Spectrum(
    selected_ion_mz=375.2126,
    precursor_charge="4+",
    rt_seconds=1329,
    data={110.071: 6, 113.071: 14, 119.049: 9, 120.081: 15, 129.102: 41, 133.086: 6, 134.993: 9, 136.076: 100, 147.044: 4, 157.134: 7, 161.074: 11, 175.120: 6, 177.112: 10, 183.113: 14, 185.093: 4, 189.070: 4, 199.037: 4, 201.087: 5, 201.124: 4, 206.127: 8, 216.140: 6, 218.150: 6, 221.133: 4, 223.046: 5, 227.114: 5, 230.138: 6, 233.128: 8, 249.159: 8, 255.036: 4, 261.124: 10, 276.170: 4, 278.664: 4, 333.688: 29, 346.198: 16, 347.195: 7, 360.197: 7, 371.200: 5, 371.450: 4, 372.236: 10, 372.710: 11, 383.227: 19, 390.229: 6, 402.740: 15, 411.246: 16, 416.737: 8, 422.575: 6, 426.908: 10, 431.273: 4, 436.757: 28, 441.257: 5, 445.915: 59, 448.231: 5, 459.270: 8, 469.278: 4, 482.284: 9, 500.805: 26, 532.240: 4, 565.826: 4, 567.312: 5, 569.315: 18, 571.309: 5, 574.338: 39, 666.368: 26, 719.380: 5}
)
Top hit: SRKSPYLPSAHRV
Estimated confidence: confident, 99%
Modified residues: none
Molecular formula: C66H108N22O18
Calculated mass: 1496.8212 Da
Explained intensity: 38%
Cleavages seen: 8 of 12
Peak identities: 110.071: Imm-H, 136.076: Imm-Y, 206.127: y3^2+, 221.133: b4-18^2+, 227.114: b2-17, 230.138: b4^2+, 278.664: b5^2+, 333.688: y6^2+, 347.195: y9^3+, 360.197: b6^2+, 372.236: b3, 390.229: y7^2+, 411.246: y3, 416.737: b7^2+, 431.273: a4, 441.257: b4-18, 459.270: b4, 482.284: y4, 569.315: y5, 666.368: y6, 719.380: b6

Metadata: Species in the dataset: Escherichia coli and Homo sapiens. The sample: strain: A549; material: cells. Enzyme field: none; sample not digested. The measurements used Orbitrap Exploris 480 as the mass spectrometer and HCD for fragmentation.